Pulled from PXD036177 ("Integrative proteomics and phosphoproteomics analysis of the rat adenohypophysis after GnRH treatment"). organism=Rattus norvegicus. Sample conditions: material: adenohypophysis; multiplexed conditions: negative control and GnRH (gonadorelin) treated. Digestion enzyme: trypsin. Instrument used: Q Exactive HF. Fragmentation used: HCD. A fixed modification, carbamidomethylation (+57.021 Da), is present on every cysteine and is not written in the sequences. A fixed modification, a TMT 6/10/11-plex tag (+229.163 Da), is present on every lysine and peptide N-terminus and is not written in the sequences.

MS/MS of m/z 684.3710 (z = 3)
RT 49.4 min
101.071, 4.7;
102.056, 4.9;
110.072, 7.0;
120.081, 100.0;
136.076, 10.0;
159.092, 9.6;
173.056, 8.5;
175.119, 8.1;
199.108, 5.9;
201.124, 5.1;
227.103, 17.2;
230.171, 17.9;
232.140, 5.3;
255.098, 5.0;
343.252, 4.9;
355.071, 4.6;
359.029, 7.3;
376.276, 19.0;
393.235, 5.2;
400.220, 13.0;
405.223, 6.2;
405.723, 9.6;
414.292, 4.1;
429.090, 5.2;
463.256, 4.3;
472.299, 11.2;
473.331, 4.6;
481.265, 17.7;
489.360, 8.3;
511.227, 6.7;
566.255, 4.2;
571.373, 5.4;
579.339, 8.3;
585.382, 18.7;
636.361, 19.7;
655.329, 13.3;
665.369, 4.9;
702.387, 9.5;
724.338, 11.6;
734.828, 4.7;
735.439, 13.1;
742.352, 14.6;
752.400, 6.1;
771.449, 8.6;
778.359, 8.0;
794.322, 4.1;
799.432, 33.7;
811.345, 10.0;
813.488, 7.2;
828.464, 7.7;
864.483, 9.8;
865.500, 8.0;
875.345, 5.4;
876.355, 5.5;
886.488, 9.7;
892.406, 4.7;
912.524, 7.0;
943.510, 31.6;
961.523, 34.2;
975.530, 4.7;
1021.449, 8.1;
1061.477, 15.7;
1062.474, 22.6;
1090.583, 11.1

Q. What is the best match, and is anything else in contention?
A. LEIWDGFPEVGPHIGR
Confidence: 99%

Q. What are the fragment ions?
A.
175.12 → y1
232.14 → y2
579.34 → y5
636.36 → y6
735.44 → y7
864.48 → y8
961.52 → y9
481.27 → y9^2+
343.25 → b1
472.30 → b2
585.38 → b3
886.49 → b5
943.51 → b6
1090.58 → b7
173.06 → DG internal
199.11 → PE-CO internal
227.10 → PE internal
405.22 → GPHI internal
102.06 → Imm-E
110.07 → Imm-H
120.08 → Imm-F
159.09 → Imm-W
230.17 → tag ion
Likely co-fragmented peptide: VSCSDNEFTQALTAAIPPESLTR (4+, m/z 684.85): b5 778.36, y7 799.43, b6 892.41, b7 1021.45